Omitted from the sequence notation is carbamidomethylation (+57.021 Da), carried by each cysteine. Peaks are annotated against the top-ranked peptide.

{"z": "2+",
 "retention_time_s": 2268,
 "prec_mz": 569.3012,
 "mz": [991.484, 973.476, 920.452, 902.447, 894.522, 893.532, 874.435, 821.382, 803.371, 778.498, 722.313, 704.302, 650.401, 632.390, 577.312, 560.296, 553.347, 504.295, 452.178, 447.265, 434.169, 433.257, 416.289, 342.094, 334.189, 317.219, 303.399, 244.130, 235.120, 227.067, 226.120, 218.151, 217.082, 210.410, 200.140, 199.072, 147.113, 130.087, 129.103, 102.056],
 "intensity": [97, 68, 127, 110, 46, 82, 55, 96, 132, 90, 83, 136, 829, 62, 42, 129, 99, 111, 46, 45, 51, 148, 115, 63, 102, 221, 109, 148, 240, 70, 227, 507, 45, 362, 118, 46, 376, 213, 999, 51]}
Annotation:
a1	102.056
y1-H2O	129.103
y1-NH3	130.087
y1	147.113
y2-H2O	200.140
a2	217.082
y2	218.151
b2-H2O	227.067
int(PH)	235.120
int(DK)	244.130
y3	317.219
int(PHV)	334.189
b3-H2O	342.094
y4	416.289
int(PHVV)	433.257
y8(2+)	447.265
int(PHVVA)	504.295
y5	553.347
precursor-H2O(2+)	560.296
y6	650.401
b6-H2O	704.302
b6	722.313
y7	778.498
b7-H2O	803.371
b7	821.382
y8	893.532
b8-H2O	902.447
b8	920.452
b9-H2O	973.476
b9	991.484
Peptide candidates:
  EDDKPHVVAK (0.99)
Modified residues: none
Formula: C49H80N14O17
Calculated monoisotopic mass: 1136.5826 Da
Error: +4.6 ppm
Explained intensity: 84%
Bonds covered: 8 of 9
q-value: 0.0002
Protein match: GTP:AMP phosphotransferase, mitochondrial (Ak3, Q9VGU6)
Neutral mass: 1136.588 Da
Residues the ladder does not order: E1-D2

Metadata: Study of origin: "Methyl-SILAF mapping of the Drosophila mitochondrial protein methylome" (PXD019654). The sample analysed here came from Drosophila melanogaster. The protease used was trypsin. The fragmentation method was HCD.